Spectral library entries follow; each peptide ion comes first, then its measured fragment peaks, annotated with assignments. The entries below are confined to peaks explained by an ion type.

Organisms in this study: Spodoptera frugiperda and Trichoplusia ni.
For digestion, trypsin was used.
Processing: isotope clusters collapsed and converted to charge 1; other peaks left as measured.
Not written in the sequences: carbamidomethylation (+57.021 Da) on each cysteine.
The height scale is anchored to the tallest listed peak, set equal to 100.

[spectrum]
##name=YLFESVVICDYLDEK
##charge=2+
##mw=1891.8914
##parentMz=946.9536
mz | abundance % | assignment
120.0810 | 100.00 | imm. F
249.1596 | 87.99 | a2
136.0757 | 79.69 | imm. Y
277.1547 | 73.83 | b2
1154.5385 | 40.45 | y9
277.1187 | 38.99 | internal FE
1055.4716 | 35.03 | y8
942.3875 | 33.01 | y7
667.3306 | 29.27 | y5
391.1819 | 28.37 | y3
276.1548 | 23.40 | y2
129.1024 | 23.34 | y1-H2O
147.1128 | 23.02 | y1
439.1277 | 21.34 | internal CDY
258.1446 | 20.36 | y2-H2O
346.1394 | 16.69 | internal FES-H2O
364.1502 | 16.39 | internal FES
782.3577 | 16.26 | y6
276.0655 | 13.72 | internal CD
249.1239 | 13.27 | internal FE-CO
1253.6139 | 12.01 | y10
389.1476 | 11.93 | internal ICD
504.2654 | 11.52 | y4
130.0865 | 10.10 | y1-NH3
1340.6279 | 9.75 | y11
552.2080 | 9.00 | internal ICDY
261.1596 | 8.97 | internal LF
424.2217 | 8.81 | b3
233.1651 | 8.42 | internal LF-CO
1469.6812 | 5.93 | y12
133.0429 | 5.80 | imm. C(cam)
187.1074 | 5.72 | internal SV
169.0970 | 5.43 | internal SV-H2O
Certainty: confident, 99%

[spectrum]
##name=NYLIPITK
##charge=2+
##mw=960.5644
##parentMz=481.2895
mz | abundance % | assignment
458.2974 | 100.00 | y4
250.1186 | 83.50 | a2
136.0757 | 58.59 | imm. Y
248.1604 | 48.75 | y2
571.3813 | 25.54 | y5
211.1440 | 23.63 | internal IP
312.1912 | 19.60 | internal PIT
183.1491 | 18.74 | internal IP-CO
684.4647 | 14.01 | y6
129.1023 | 13.70 | y1-H2O
278.1136 | 13.51 | b2
391.1978 | 13.02 | b3
147.1127 | 12.71 | y1
230.1499 | 10.61 | y2-H2O
130.0863 | 6.91 | y1-NH3
440.2872 | 5.72 | y4-H2O
261.0868 | 5.62 | b2-NH3
324.2281 | 5.46 | internal LIP
361.2444 | 4.78 | y3
277.1551 | 4.64 | internal YL
199.1804 | 4.50 | internal LI-CO
294.1808 | 4.44 | internal PIT-H2O
227.1752 | 4.03 | internal LI
553.3704 | 3.93 | y5-H2O
425.2775 | 3.62 | internal IPIT
374.1697 | 3.49 | b3-NH3
215.1391 | 3.19 | internal IT
487.2532 | 3.03 | b4-NH3
373.1872 | 2.36 | b3-H2O
Certainty: confident, 99%

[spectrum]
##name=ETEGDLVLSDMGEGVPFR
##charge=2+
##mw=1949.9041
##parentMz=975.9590
mz | abundance % | assignment
1207.5778 | 100.00 | y11
1094.4930 | 66.70 | y10
419.2402 | 58.89 | y3
892.4341 | 46.26 | y8
1306.6461 | 43.12 | y12
514.1788 | 31.86 | b5-H2O
575.3298 | 23.88 | y5
175.1190 | 22.49 | y1
1007.4608 | 21.19 | y9
302.0979 | 18.55 | internal EGD
761.3948 | 16.20 | y7
402.2138 | 16.02 | y3-NH3
213.0869 | 15.86 | b2-H2O
627.2604 | 15.73 | b6-H2O
1419.7295 | 13.54 | y13
284.0875 | 13.22 | internal EGD-H2O
286.1406 | 12.05 | internal GDL
342.1293 | 10.00 | b3-H2O
231.0974 | 9.35 | b2
726.3301 | 8.17 | b7-H2O
403.1465 | 7.67 | internal TEGD
645.2734 | 7.40 | b6
532.1879 | 7.10 | b5
187.0714 | 6.92 | internal EG
1591.7812 | 6.92 | y15
385.2088 | 6.74 | internal GDLV
415.1846 | 6.39 | internal EGDL
1189.5696 | 6.02 | y11-H2O
120.0809 | 5.70 | imm. F
399.1504 | 5.45 | b4-H2O
229.1180 | 5.36 | internal DL
213.1594 | 5.12 | internal LV
617.2747 | 4.98 | a6
744.3409 | 4.66 | b7
203.1027 | 4.52 | a2
185.1649 | 4.37 | internal LV-CO
201.1234 | 4.21 | internal LS
704.3750 | 3.50 | y6
Certainty: confident, 99%

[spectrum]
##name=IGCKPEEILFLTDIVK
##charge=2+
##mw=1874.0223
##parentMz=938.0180
mz | abundance % | assignment
129.1023 | 100.00 | y1-H2O
331.1429 | 71.92 | b3
1416.7977 | 67.04 | y12
133.0430 | 54.05 | imm. C(cam)
289.1325 | 41.31 | internal CK
1040.5425 | 27.25 | b9
147.1127 | 24.33 | y1
1187.6165 | 23.45 | b10
246.1811 | 20.12 | y2
120.0810 | 19.52 | imm. F
927.4608 | 19.13 | b8
303.1482 | 18.93 | a3
469.2298 | 18.46 | internal PEEI
729.3815 | 16.83 | internal PEEILF
356.1452 | 16.75 | internal PEE
346.1543 | 14.49 | internal GCK
582.3134 | 13.53 | internal PEEIL
218.0594 | 12.89 | internal GC
575.3414 | 12.89 | y5
835.4922 | 12.55 | y7
130.0864 | 12.39 | y1-NH3
1875.0208 | 11.11 | prec
948.5759 | 10.81 | y8
688.4210 | 10.74 | y6
359.2650 | 8.91 | y3
227.1027 | 8.01 | internal PE
474.2914 | 7.71 | y4
261.1593 | 7.07 | internal LF
477.2363 | 6.99 | internal FLTD
330.1651 | 6.88 | internal LTD
459.2350 | 6.63 | b4
1544.9004 | 6.19 | y13
233.1646 | 5.98 | internal LF-CO
171.1127 | 5.83 | b2
1061.6686 | 5.48 | y9
814.3849 | 5.22 | b7
Certainty: confident, 99%